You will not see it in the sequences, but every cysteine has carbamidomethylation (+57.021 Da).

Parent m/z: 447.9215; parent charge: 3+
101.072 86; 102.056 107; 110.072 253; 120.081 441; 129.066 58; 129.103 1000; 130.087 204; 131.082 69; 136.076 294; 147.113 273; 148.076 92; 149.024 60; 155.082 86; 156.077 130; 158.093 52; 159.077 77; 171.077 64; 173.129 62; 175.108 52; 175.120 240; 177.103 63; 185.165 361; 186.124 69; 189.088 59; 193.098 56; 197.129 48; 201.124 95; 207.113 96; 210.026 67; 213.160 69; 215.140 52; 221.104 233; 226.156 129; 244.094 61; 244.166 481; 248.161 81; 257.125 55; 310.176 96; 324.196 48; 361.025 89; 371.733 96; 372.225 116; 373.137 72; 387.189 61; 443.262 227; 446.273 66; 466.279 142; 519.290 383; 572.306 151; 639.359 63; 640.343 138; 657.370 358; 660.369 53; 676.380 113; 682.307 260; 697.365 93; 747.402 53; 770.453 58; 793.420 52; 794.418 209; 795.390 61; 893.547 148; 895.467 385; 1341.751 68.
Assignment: RKLSGDLEAGAPK
Probability: 99%
Alternatives: none found
Cleavages seen: 6 of 12; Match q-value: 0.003; Protein match: Treacle protein (Tcof1, O08784)
Peak labels:
m/z 102.056: imm E
m/z 129.103: y1-18
m/z 130.087: y1-17
m/z 147.113: y1
m/z 226.156: y2-18
m/z 244.166: y2
m/z 372.225: y4
m/z 443.262: y5
m/z 572.306: y6
m/z 639.359: b6-18
m/z 640.343: b6-17
m/z 657.370: b6
m/z 770.453: b7
m/z 1341.751: parent

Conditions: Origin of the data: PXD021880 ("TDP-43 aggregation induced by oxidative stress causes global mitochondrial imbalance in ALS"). Source organism: Mus musculus. Proteins were digested with trypsin. The measurements were made on Q Exactive HF. The software merged each recognised isotope cluster into one peak at charge 1.